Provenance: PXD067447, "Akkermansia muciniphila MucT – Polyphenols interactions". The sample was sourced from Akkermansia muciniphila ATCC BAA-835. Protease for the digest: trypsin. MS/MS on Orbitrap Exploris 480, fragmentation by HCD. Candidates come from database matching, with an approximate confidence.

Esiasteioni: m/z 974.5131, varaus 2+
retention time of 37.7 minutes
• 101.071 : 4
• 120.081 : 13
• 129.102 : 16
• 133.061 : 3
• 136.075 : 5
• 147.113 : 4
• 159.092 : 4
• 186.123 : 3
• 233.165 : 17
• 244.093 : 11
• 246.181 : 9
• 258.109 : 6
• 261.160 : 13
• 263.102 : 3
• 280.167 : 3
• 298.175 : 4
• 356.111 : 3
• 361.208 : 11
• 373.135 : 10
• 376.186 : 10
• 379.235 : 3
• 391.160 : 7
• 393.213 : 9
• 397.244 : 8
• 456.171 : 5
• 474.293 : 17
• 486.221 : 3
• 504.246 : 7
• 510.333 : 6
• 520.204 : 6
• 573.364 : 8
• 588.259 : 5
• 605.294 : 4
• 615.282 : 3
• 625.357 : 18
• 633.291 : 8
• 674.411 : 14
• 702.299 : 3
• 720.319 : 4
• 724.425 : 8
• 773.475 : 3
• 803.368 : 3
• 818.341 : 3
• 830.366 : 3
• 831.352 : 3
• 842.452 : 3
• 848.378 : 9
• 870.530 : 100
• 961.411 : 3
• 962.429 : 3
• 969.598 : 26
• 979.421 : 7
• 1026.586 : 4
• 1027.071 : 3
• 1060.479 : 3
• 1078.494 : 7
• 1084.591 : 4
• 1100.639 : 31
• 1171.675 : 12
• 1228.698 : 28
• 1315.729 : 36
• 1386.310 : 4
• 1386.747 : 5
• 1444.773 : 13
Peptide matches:
- LFDQESGAMVPVTVIDVK (prob. 99%)
Mods: none | Calculated monoisotopic mass: 1947.0023 Da | Matched intensity: 86% | Protein: Large ribosomal subunit protein uL3 (rplC, B2UMU0) | Residues: 15-32 | Residues whose order the peaks leave open: L1-F2
Assignments:
147.113 → y1+
246.181 → y2+
361.208 → y3+
474.293 → y4+
573.364 → y5+
674.411 → y6+
773.475 → y7+
870.530 → y8+
969.598 → y9+
1100.639 → y10+
1171.675 → y11+
1228.698 → y12+
1315.729 → y13+
1444.773 → y14+
261.160 → b2+
376.186 → b3+
504.246 → b4+
633.291 → b5+
720.319 → b6+
848.378 → b8+
979.421 → b9+
1078.494 → b10+
129.102 → y1-H2O+
615.282 → b5-H2O+
830.366 → b8-H2O+
831.352 → b8-NH3+
961.411 → b9-H2O+
1060.479 → b10-H2O+
233.165 → a2+
605.294 → a5+
244.093 → internal DQ
258.109 → internal QE
263.102 → internal FD
280.167 → internal PVT-H2O
298.175 → internal PVT
373.135 → internal DQE
391.160 → internal FDQ
397.244 → internal VPVT
510.333 → internal PVTVI
520.204 → internal FDQE
625.357 → internal PVTVID
101.071 → imm(Q)
120.081 → imm(F)